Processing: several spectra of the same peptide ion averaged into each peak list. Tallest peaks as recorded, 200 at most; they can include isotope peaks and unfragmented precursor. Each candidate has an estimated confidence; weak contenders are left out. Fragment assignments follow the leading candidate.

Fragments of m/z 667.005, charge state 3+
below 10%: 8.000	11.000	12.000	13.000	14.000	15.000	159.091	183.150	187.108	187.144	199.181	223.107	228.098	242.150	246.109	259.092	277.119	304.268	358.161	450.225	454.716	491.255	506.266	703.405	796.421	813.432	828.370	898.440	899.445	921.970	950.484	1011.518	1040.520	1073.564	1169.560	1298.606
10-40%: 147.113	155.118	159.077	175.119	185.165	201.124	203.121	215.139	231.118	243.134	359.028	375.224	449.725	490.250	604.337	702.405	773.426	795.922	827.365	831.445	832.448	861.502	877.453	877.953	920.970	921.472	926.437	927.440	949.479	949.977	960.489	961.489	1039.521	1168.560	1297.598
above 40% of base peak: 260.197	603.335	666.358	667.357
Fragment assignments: 147.11 y1 +K; 260.20 y2 +L; 375.22 y3 +D; 490.25 y4 +D; 603.34 y5 +I; 702.41 y6 +V; 831.45 y7 +E; 960.49 y8 +E; 1073.56 y9 +L; 795.92 y13++; 877.45 y14++ +Y; 920.97 y15++ +S; 949.48 y16++ +G; 159.08 b2 +TG; 246.11 b3 +S; 827.37 b7; 926.44 b8 +V; 1039.52 b9 +L; 1168.56 b10 +E; 1297.60 b11 +E; 813.43 y7-H2O; 228.10 b3-H2O; 454.72 b8-H2O++; 898.44 a8; 1011.52 a9; 215.14 LE-CO internal; 243.13 LE internal; 259.09 EE internal; 358.16 EEV internal; 491.26 y4 isotope; 604.34 y5 isotope; 703.41 y6 isotope; 796.42 y13++ isotope; 828.37 b7 isotope; 832.45 y7 isotope; 877.95 y14++ isotope; 899.45 a8 isotope; 921.47 y15++ isotope; 921.97 y15++ 2nd isotope; 927.44 b8 isotope; 949.98 y16++ isotope; 950.48 y16++ 2nd isotope; 961.49 y8 isotope; 1040.52 b9 isotope; 1169.56 b10 isotope; 1298.61 b11 isotope
Proposed peptide: TGSYFRDVLEEVIDDLK (confidence 0.99)
Theoretical neutral mass: 1997.9946 Da
Explained intensity: 62%
From protein: Beta-1,6-galactofuranosyltransferase WbbI (wbbI, P37749)
Position in protein: 312-328
Species: Escherichia coli
Order not fixed by the main ion series: F5-D7

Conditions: The sample was taken from Escherichia coli. For these spectra the fragmentation method was HCD.